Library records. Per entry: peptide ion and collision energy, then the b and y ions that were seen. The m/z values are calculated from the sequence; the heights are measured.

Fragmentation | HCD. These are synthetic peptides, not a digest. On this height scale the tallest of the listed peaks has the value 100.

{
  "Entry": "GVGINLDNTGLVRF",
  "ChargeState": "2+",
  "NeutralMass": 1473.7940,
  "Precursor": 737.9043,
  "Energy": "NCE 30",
  "mz_values": [157.097, 214.119, 322.187, 327.203, 421.256, 441.246, 517.785, 534.340, 554.330, 574.807, 591.361, 631.349, 655.365, 669.357, 692.409, 806.452, 921.479, 1034.563, 1148.606, 1261.690, 1318.711],
  "intensity_values": [10, 40, 23, 11, 14, 6, 1, 5, 6, 5, 24, 2, 3, 2, 16, 38, 85, 45, 100, 3, 16],
  "label": ["b2", "b3", "y2", "b4", "y3", "b5", "y9++", "y4", "b6", "y10++", "y5", "y11++", "b13++", "b7", "y6", "y7", "y8", "y9", "y10", "y11", "y12"]
}

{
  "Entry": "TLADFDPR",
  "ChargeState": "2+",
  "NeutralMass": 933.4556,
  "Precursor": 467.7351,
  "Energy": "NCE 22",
  "mz_values": [215.139, 272.172, 286.176, 360.669, 387.199, 401.203, 417.211, 534.267, 548.271, 649.294, 663.298, 720.331, 833.415],
  "intensity_values": [45, 71, 9, 1, 2, 5, 3, 8, 1, 17, 12, 100, 2],
  "label": ["b2", "y2", "b3", "y6++", "y3", "b4", "y7++", "y4", "b5", "y5", "b6", "y6", "y7"]
}

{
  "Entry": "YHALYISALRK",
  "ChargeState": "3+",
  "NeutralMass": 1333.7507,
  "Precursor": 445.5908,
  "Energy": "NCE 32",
  "mz_values": [147.113, 244.171, 287.687, 301.130, 303.214, 344.229, 372.167, 416.298, 425.761, 482.303, 485.251, 487.335, 517.821, 574.367, 586.351, 648.314, 687.451, 761.398, 850.515, 963.599],
  "intensity_values": [5, 5, 12, 29, 3, 2, 28, 14, 3, 1, 39, 25, 3, 100, 3, 32, 11, 3, 6, 2],
  "label": ["y1", "y4++", "y5++", "b2", "y2", "y6++", "b3", "y3", "y7++", "y8++", "b4", "y4", "y9++", "y5", "y10++", "b5", "y6", "b6", "y7", "y8"]
}

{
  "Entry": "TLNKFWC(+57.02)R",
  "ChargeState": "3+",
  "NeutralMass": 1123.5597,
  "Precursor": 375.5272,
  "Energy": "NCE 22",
  "mz_values": [175.119, 215.139, 335.150, 398.700, 455.721, 512.263, 521.229, 668.297, 796.392],
  "intensity_values": [2, 9, 6, 11, 100, 40, 16, 23, 2],
  "label": ["y1", "b2", "y2", "y5++", "y6++", "y7++", "y3", "y4", "y5"]
}